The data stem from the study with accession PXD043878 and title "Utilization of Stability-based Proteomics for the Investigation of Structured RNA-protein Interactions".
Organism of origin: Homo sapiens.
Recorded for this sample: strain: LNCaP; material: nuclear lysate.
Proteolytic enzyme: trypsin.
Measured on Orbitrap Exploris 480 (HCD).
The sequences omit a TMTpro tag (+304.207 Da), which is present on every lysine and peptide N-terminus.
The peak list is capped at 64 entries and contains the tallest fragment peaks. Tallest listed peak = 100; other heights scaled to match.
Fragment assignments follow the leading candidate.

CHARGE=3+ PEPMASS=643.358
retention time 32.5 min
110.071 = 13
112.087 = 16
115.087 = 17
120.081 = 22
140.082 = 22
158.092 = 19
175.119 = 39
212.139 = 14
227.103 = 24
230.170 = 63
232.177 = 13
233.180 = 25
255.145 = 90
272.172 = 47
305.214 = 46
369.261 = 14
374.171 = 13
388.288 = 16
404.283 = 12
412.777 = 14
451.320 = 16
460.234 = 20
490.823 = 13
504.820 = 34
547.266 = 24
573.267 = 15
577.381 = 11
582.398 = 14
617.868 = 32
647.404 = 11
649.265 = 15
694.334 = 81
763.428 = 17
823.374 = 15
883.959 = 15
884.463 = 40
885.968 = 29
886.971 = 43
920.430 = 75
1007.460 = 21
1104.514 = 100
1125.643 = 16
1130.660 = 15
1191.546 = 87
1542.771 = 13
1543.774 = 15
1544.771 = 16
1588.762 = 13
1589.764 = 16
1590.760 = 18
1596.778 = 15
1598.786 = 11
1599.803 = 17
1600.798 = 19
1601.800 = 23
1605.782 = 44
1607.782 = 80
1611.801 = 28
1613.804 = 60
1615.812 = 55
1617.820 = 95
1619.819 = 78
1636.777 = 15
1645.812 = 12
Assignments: 175.119 y(1) | 272.172 y(2) | 460.234 y(4) | 547.266 y(5) | 694.334 y(6) | 823.374 y(7) | 920.430 y(8) | 1007.460 y(9) | 1104.514 y(10) | 1191.546 y(11) | 369.261 b(1)++ | 412.777 b(2)++ | 504.820 b(4)++ | 617.868 b(6)++ | 763.428 b(9)++ | 158.092 y(1)-NH3 | 255.145 y(2)-NH3 | 374.171 int PEF | 649.265 int PEFSGM | 112.087 R-NH3 immonium | 120.081 F immonium | 305.214 whole tag
Interpretation: KSPSPEFSGMPR
Probability correct: 0.99
Modifications: only the fixed ones
Molecular formula: C73[13C]14H140N18[15N]4O24S
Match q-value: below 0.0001
Precursor neutral mass: 1927.052 Da